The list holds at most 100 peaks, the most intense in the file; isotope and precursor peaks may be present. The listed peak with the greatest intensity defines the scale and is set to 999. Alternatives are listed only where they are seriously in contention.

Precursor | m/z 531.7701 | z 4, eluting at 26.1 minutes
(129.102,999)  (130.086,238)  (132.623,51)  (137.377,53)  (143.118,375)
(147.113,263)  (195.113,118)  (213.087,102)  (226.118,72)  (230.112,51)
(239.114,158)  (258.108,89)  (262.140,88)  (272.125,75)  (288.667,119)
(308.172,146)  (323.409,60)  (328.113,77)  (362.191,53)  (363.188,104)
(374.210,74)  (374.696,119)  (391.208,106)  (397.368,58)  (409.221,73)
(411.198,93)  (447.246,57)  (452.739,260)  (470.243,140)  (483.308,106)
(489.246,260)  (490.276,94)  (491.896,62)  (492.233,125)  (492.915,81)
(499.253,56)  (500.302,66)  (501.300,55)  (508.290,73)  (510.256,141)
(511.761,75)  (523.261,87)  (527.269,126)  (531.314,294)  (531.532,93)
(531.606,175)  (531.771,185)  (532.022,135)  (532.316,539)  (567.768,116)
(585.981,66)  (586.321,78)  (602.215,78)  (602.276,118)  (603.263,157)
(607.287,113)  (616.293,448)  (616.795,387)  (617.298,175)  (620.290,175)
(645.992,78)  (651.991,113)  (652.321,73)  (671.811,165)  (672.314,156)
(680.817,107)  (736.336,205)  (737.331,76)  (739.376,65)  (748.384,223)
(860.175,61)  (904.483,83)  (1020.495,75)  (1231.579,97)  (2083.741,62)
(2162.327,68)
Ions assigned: 147.11: y1 +K, 262.14: y2 +D, 363.19: y3 +T, 492.23: y4 +E, 620.29: y5 +Q, 748.38: y6 +K, 374.70: y6(2+), 904.48: y8 +GV, 452.74: y8(2+), 510.26: y9(2+) +D, 567.77: y10(2+) +D, 1231.58: y11 +P, 616.29: y11(2+), 411.20: y11(3+), 680.82: y12(2+) +E, 651.99: y17(3+), 489.25: y17(4+), 308.17: b3 +GLH, 409.22: b4 +T, 508.29: b5 +V, 447.25: b8(2+) +KQE, 129.10: y1-H2O, 130.09: y1-NH3, 602.28: y5-H2O, 603.26: y5-NH3, 607.29: y11-H2O(2+), 671.81: y12-H2O(2+), 736.34: y13-NH3(2+), 391.21: b4-H2O, 490.28: b5-H2O, 374.21: b7-NH3(2+), 143.12: a2, 527.27: p-H2O(4+), 531.77: p(4+), 213.09: int. PD, 230.11: int. QE-CO, 239.11: int. HT, 258.11: int. QE, 272.13: int. DGV, 328.11: int. PDD, 532.02: p(4+) iso1, 616.80: y11(2+) iso1, 617.30: y11(2+) iso2, 652.32: y17(3+) iso1, 672.31: y12-H2O(2+) iso1
Proposed peptides:
  GLHTVKQEPDDGVKQETDK (prob. 0.99)
Calculated mass: 2123.0495 Da | Precursor error: +0.9 ppm | Explained intensity: 71% | Bonds covered: 15 of 18 | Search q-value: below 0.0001 | Protein match: AT-rich interactive domain-containing protein 4A isoform X2 (LOC113504862, A0A7E5WQX1) | Organism: Trichoplusia ni | Observed mass: 2123.051 Da

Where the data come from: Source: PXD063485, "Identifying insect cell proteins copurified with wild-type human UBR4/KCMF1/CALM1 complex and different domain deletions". The sample was taken from Trichoplusia ni. Recorded for this sample: strain: High Five cells; material: purified recombinant human UBR4/KCMF1/CALM1 complex with copurified insect proteins; extract: HisTrap affinity and size-exclusion purification. Protease for the digest: trypsin. Recorded with HCD fragmentation (instrument: Orbitrap Exploris 480).